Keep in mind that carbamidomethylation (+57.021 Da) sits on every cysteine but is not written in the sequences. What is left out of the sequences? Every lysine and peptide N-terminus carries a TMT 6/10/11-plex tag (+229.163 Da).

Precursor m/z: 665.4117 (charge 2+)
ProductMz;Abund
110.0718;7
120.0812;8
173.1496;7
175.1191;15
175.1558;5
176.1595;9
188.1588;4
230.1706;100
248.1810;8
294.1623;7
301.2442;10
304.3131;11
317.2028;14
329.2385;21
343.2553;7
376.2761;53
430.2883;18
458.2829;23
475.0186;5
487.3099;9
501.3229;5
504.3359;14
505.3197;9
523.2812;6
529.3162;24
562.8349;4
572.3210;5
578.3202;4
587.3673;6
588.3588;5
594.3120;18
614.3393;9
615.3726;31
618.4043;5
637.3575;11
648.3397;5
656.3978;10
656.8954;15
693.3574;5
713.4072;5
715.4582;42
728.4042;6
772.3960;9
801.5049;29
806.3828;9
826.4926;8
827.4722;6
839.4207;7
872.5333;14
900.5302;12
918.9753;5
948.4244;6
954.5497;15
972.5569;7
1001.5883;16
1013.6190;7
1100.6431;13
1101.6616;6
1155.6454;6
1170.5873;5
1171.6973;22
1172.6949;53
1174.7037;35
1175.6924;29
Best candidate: VEAPSLQK 99%
Mods: only the fixed ones | Molecular formula: C54[13C]8H106N12[15N]2O17 | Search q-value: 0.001 | From protein: G protein-regulated inducer of neurite outgrowth 1 (Gprin1, A0A8I6AJM0) | Species: Rattus norvegicus
Annotated peaks:
ion	m/z
tag ion	230.17
y1	376.28
y5	801.50
b3	529.32
b2	458.28
b1	329.24
a2	430.29
y7	1001.59
b7	954.55
precursor-NH3^2	656.90
y6	872.53
y2	504.34
a1	301.24
precursor-H2O^2	656.40
y2-NH3	487.31
b6	826.49
b5	713.41
a3	501.32

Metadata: Sample species: Rattus norvegicus. Conditions of this sample: material: adenohypophysis; multiplexed conditions: negative control and GnRH (gonadorelin) treated. Proteins were subjected to digestion with trypsin. Which instrument and fragmentation? Q Exactive HF and HCD.